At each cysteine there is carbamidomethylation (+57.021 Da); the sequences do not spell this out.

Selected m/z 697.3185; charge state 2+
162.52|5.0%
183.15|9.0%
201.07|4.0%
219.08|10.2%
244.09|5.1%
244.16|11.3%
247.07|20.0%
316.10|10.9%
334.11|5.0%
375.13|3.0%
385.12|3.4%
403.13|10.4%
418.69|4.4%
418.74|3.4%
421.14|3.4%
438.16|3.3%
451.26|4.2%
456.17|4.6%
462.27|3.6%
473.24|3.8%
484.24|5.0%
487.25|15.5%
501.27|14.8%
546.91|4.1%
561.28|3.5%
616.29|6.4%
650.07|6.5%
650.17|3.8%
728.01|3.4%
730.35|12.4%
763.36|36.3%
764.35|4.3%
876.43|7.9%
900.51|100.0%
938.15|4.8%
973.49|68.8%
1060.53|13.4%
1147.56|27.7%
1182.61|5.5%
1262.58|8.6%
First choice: MDSSPIFDQEPK (near certain, 99%)
Chemical formula: C60H92N14O22S
Calculated monoisotopic mass: 1392.6231 Da
Mass error: -0.5 ppm
Matched intensity: 58%
Bonds covered: 9 of 11
Residues the ladder does not order: Q9-E10, P11-K12
Explained peaks: 973.49 = y8 | 763.36 = y6 | 1147.56 = y10 | 247.07 = b2 | 487.25 = y8(2+) | 501.27 = y4 | 1060.53 = y9 | 244.16 = y2 | 316.10 = b3-H2O | 403.13 = b4-H2O | 219.08 = a2 | 1262.58 = y11 | 876.43 = y7 | 616.29 = y5 | 244.09 = int DQ | 484.24 = y4-NH3 | 334.11 = b3 | 421.14 = b4

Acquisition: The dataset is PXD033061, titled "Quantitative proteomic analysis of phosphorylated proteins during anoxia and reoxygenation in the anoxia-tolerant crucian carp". The biological source of the sample is Carassius carassius. Experimental condition: material: brain; extract: phosphopeptides (TiO2 enrichment). The proteins were cleaved with trypsin. The measurements were made on Q Exactive.